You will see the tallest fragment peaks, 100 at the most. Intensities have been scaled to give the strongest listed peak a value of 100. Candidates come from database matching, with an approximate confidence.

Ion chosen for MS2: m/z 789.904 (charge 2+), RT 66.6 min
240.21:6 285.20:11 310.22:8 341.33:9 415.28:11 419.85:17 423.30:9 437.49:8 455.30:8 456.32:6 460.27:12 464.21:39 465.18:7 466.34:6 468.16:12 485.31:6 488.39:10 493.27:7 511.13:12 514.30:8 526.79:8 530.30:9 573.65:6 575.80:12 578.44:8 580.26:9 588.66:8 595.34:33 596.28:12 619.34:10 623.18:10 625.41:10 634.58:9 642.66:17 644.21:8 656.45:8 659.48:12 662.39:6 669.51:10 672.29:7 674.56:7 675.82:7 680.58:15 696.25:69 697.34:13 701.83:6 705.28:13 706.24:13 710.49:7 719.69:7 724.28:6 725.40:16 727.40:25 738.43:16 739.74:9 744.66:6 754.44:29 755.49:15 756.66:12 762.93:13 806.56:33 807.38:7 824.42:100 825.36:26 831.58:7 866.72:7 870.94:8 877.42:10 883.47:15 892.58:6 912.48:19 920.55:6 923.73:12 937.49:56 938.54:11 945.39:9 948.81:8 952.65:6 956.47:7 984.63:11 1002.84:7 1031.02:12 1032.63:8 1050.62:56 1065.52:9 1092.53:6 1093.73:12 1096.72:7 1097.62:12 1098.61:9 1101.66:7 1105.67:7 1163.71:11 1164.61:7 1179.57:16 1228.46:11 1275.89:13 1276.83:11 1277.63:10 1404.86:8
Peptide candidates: {"NSTLLLIQTMC[Carbamidomethyl]ER": "99%"}
Modifications: carbamidomethylation on C11; Chemical formula: C65H115N19O22S2; Theoretical neutral mass: 1577.7905 Da; Intensity explained: 42%; Cleavages seen: 9 of 12; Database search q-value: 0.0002; Neutral mass: 1577.793 Da; Order not shown by the fragments: N1-L4
Fragment annotation: y3 = 464.21 | y4 = 595.34 | y5 = 696.25 | y6 = 824.42 | y7 = 937.49 | y8 = 1050.62 | y9 = 1163.71 | b8 = 883.47 | b9 = 984.63 | b11 = 1275.89 | b12 = 1404.86 | y7-NH3 = 920.55 | y8-H2O = 1032.63 | b3-H2O = 285.20 | b6-NH3 = 625.41 | b7-NH3 = 738.43 | b8-NH3 = 866.72 | b10-H2O = 1097.62 | y3 iso1 = 465.18 | y4 iso1 = 596.28 | y5 iso1 = 697.34 | y6 iso1 = 825.36 | y7 iso1 = 938.54 | y9 iso1 = 1164.61

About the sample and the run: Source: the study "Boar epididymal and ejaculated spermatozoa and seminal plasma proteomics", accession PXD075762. This sample is of Sus scrofa domesticus origin. Recorded for this sample: strain: Pietrain; material: epididymal spermatozoa; health: mature fertile; fraction: gel band 18; extract: SDS extraction, SDS-PAGE in-gel tryptic digest. Peptides were generated by digestion with trypsin. Mass spectrometer LTQ Orbitrap Velos, fragmentation CID. The fragment scans are low resolution (about ±0.5 m/z).